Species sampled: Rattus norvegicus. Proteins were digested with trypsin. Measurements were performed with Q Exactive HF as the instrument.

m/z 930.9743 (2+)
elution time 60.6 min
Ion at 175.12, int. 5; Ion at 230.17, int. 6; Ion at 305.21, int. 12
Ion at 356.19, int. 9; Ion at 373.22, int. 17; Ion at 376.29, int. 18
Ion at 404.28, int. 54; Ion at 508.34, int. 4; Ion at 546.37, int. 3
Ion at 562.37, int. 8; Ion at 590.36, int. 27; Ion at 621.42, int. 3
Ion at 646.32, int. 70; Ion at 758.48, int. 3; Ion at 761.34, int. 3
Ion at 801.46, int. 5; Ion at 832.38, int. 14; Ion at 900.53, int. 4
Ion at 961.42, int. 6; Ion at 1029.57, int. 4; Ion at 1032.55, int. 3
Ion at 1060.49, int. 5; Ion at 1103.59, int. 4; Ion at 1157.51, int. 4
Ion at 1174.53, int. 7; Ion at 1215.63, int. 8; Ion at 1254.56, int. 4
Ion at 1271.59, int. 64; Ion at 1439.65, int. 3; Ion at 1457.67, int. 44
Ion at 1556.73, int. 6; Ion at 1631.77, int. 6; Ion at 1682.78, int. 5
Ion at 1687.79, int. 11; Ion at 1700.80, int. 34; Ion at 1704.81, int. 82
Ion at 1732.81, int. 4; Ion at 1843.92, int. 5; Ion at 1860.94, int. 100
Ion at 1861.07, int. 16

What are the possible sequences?
- (+304.21)-VWPNVEADGSEPTR (prob. 99%)

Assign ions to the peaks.
  1860.94 p
  646.32 y6
  1271.59 y12
  404.28 b1
  1457.67 y13
  590.36 b2
  376.29 a1
  373.22 y3
  832.38 y8
  305.21 whole tag
  356.19 y3-17
  1215.63 b8
  562.37 a2
  1174.53 y11
  961.42 y9
  175.12 y1
  801.46 b4
  1060.49 y10
  1029.57 b6
  1254.56 y12-17
  900.53 b5
  1157.51 y11-17
  761.34 y7
  1439.65 y13-18

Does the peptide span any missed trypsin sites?
Missed sites: 0.